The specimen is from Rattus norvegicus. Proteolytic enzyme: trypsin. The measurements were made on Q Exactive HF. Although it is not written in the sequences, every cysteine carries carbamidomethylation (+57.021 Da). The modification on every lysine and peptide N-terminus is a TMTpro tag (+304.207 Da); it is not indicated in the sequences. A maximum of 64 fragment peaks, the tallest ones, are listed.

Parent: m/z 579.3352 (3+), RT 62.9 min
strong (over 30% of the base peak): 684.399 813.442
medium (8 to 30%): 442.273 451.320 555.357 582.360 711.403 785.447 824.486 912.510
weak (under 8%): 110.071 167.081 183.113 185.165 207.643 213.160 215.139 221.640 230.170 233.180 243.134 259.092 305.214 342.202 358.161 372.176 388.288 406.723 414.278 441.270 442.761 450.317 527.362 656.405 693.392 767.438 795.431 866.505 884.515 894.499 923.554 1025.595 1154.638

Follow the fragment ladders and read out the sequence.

Precursor: m/z 579.3352; charge: 3+; neutral mass: 1734.984 Da.

y series from the C-terminal end, starting value H2O + H+ (19.018):
y1 451.320: +432.302 = K(+304.21)
y2 582.360: +131.040 = M
y3 711.403: +129.043 = E
y4 824.486: +113.083 = L/I
y5 923.554: +99.068 = V
From the last y ion up to MH+: 812.44 = a stretch that the mass alone does not identify

Series: b; read from: N-terminus; start: a proton (1.007):
b1 442.273: +441.266 = H with the terminal +304.21
b2 555.357: +113.084 = L/I
b3 684.399: +129.042 = E
b4 813.442: +129.043 = E
b5 912.510: +99.068 = V
b6 1025.595: +113.085 = L/I
b7 1154.638: +129.043 = E
Step from the final b ion to the whole peptide (MH+ - H2O): 563.34 = a gap consistent with K(+304.21) + M

The peptide in the match is HLEEVLEMK, at 1734.984 Da by calculation. These steps cannot tell L from I.

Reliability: 99%
Labelled peaks:
mz,ion
451.320,y1
582.360,y2
711.403,y3
824.486,y4
923.554,y5
442.273,b1
221.640,b1(2+)
555.357,b2
684.399,b3
813.442,b4
912.510,b5
1025.595,b6
1154.638,b7
693.392,y3-H2O
795.431,b4-H2O
894.499,b5-H2O
414.278,a1
527.362,a2
656.405,a3
785.447,a4
884.515,a5
185.165,internal VL-CO
213.160,internal VL
215.139,internal LE-CO
243.134,internal LE
259.092,internal EE
342.202,internal EVL
358.161,internal EEV
372.176,internal LEE
110.071,imm H
305.214,whole tag